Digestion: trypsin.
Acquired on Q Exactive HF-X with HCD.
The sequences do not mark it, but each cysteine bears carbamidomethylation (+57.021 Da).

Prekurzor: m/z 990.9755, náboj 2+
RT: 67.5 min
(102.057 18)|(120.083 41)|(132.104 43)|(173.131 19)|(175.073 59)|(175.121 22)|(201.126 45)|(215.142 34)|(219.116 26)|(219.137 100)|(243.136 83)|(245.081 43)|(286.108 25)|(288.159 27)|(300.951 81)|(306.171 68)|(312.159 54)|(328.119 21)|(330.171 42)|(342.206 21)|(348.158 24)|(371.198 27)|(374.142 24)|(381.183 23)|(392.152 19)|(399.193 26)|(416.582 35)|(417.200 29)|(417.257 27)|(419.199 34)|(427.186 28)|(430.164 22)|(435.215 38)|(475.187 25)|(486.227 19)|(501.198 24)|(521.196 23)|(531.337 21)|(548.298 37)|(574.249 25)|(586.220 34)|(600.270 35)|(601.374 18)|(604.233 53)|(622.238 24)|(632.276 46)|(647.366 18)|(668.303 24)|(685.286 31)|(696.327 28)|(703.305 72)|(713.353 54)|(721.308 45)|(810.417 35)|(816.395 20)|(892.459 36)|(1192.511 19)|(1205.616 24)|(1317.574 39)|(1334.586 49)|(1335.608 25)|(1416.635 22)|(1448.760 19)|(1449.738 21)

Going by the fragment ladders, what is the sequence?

Precursor at m/z 990.9755 and 2+, hence neutral mass 1979.936 Da.

Starting from water plus a proton (19.018), the y series reads from the C-terminus:
y1 132.104: +113.086 = L/I
y2 219.137: +87.033 = S
y3 306.171: +87.034 = S
y4 435.215: +129.044 = E
y5 548.298: +113.083 = L/I
y6 647.366: +99.068 = V
From the last y ion to the intact peptide (MH+): 1333.58 = an unresolved gap

Series: b; read from: N-terminus; start: a proton (1.007):
b? 392.152: +391.145 = an unresolved gap
b? 521.196: +129.044 = E
b? 622.238: +101.042 = T
b? 721.308: +99.070 = V
b? 1192.511: +471.203 = an unresolved gap
b? 1334.586: +142.075 = possibly A + A

So far the sequence reads [gap 391.145]ETV[gap 471.203][gap 142.075]VLESSL, with masses in place of the unread parts. L is written for L/I.

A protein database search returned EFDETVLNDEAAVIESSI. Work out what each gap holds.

391.145 Da is EFD, whose residues add up to 391.138.
471.203 Da is LNDE, whose residues add up to 471.197.
142.075 Da is AA, whose residues add up to 142.074.
The whole peptide comes to 1979.921 Da, against 1979.936 measured.

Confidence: 0.90
Ion assignments: 102.06 -> a1, 120.08 -> imm(F), 132.10 -> y1, 201.13 -> y2-H2O, 219.14 -> y2, 288.16 -> y3-H2O, 306.17 -> y3, 312.16 -> int ETV-H2O, 330.17 -> int ETV, 342.21 -> int VIE, 371.20 -> int EAAV, 374.14 -> b3-H2O, 392.15 -> b3, 417.20 -> y4-H2O, 430.16 -> int NDEA, 435.22 -> y4, 521.20 -> b4, 548.30 -> y5, 604.23 -> b5-H2O, 622.24 -> b5, 647.37 -> y6, 703.31 -> b6-H2O, 721.31 -> b6, 816.40 -> b7-H2O, 1192.51 -> b10, 1317.57 -> b12-NH3, 1334.59 -> b12, 1416.64 -> b13-NH3